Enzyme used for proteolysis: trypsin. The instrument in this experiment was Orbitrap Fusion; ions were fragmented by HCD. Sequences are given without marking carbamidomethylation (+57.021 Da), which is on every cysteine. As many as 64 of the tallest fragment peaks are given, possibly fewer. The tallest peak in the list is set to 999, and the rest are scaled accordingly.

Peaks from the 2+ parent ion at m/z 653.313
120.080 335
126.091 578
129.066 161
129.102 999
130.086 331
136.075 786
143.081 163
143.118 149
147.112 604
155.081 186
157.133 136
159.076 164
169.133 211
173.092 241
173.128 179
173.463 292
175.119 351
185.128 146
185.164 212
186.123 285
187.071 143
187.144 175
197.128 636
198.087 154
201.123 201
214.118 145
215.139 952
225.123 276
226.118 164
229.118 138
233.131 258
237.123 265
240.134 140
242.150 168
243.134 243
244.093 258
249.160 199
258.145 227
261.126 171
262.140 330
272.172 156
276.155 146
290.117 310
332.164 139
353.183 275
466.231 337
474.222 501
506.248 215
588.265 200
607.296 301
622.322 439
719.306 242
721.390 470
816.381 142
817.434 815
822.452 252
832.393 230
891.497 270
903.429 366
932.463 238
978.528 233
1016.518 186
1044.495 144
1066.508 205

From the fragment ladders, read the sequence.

With a charge of 2+, the precursor at m/z 653.313 amounts to 1304.611 Da as a neutral molecule.

Here is the y series, read from the C-terminus and starting from water plus a proton (19.018):
y1 147.112: +128.094 = K
y2 262.140: +115.028 = D
y4 474.222: +212.082 = a gap that fits D + P (order open)
y5 588.265: +114.043 = N
y6 719.306: +131.041 = M
y8 903.429: +184.123 = a gap that fits A + L/I (order open)
y9 1016.518: +113.089 = L/I
From the end of the y ladder to the whole peptide (MH+): 289.10 = a stretch that the mass alone does not identify

The b series is read from the N-terminus and starts from a proton (1.007):
b2 143.081: +142.074 = perhaps A + A
b3 290.117: +147.036 = M(+15.99)
b ion 832.393: +542.276 = a stretch that the mass alone does not identify

From these steps alone: [142.074]M[+15.9949]L[184.123]MN[212.082]DK. L = Leu or Ile.

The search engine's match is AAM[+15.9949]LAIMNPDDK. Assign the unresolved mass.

142.074 Da is AA, whose residues add up to 142.074.
184.123 Da is AI, whose residues add up to 184.121.
212.082 Da is PD, whose residues add up to 212.080.
Its calculated mass is 1304.610 Da, and the precursor gives 1304.611.

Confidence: 0.99
Annotation:
129.10,y1-H2O
147.11,y1
474.22,y4
903.43,y8
130.09,y1-NH3
262.14,y2
290.12,b3
719.31,y6
832.39,b8
588.27,y5
1016.52,y9
226.12,b3-CH4SO
143.08,b2
1044.50,b10